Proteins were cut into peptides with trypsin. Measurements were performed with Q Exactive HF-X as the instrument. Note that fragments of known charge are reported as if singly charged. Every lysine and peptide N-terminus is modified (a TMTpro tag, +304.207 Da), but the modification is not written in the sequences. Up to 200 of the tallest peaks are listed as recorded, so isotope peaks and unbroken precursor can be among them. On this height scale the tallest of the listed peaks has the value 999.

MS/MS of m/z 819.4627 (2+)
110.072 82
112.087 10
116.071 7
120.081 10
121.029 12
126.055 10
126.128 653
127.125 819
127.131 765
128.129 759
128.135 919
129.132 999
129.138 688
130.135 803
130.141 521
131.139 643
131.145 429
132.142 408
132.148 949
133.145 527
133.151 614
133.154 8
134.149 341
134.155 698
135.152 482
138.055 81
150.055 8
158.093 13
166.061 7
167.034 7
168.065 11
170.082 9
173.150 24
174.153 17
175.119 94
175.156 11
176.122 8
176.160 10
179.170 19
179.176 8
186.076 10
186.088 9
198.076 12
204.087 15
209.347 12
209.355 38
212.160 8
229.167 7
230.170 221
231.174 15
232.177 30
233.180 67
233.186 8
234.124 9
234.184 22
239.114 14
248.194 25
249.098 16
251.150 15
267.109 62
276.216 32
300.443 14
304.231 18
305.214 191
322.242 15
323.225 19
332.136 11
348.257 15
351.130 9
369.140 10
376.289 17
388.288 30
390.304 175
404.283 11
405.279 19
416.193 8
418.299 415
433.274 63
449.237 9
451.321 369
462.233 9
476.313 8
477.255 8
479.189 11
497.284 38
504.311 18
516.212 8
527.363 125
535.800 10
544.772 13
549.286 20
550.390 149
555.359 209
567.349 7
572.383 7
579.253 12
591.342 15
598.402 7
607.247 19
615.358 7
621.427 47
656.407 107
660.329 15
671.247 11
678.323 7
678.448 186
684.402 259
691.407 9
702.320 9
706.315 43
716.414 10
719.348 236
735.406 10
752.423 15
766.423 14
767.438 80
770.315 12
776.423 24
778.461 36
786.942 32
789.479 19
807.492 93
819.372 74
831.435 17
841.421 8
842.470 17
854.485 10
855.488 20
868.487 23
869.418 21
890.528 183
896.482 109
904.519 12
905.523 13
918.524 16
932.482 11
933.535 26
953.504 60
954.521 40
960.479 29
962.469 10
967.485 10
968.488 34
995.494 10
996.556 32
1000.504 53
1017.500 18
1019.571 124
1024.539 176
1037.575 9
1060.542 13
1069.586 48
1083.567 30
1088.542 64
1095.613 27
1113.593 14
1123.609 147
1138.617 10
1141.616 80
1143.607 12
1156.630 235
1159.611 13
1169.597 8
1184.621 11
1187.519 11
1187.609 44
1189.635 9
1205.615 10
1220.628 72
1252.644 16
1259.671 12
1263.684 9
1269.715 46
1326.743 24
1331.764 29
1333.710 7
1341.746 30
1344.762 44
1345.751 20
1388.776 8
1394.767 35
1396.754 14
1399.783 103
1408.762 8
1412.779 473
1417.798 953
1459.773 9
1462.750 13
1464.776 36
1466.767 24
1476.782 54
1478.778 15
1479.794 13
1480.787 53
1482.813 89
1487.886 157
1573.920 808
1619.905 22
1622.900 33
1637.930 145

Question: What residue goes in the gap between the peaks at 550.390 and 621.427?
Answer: The difference is 71.037, which corresponds to alanine (A), residue mass 71.037.

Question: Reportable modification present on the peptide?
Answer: Yes. Mods: oxidation on M4.

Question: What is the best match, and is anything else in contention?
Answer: {"LHEM[+15.9949]EGAVK": 0.99}

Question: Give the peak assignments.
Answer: immonium H (110.07), tag reporter (126.13), tag reporter (127.13), tag reporter (127.13), tag reporter (128.13), tag reporter (128.14), tag reporter (129.13), tag reporter (129.14), tag reporter (130.14), tag reporter (130.14), tag reporter (131.14), tag reporter (131.15), tag reporter (132.14), tag reporter (132.15), tag reporter (133.15), tag reporter (133.15), tag reporter (133.15), tag reporter (134.15), tag reporter (134.16), tag reporter (135.15), tag ion (305.21), a1 (390.30), b1 (418.30), y1 (451.32), a2 (527.36), b7 2+ (544.77), y2 (550.39), b2 (555.36), y3 (621.43), a3 (656.41), y4 (678.45), b3 (684.40), b4-CH4SO (767.44), y5-H2O (789.48), y5 (807.49), b4 (831.44), y6-CH4SO (890.53), b5-CH4SO (896.48), a5 (932.48), b6-CH4SO (953.50), y6 (954.52), b5 (960.48), b6 (1017.50), y7-CH4SO (1019.57), b7-CH4SO (1024.54), a7 (1060.54), y7 (1083.57), b7 (1088.54), b8-CH4SO (1123.61), y8-CH4SO (1156.63), a8 (1159.61), b8-H2O (1169.60), b8 (1187.61), y8 (1220.63), prec (1637.93)

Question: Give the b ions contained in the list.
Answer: b1, b2, b3, b4, b5, b6, b7 and b8.

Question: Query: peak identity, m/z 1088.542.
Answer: The peak at m/z 1088.542 is the ion b7, which here means the first 7 residues (LHEMEGA), charge 1+.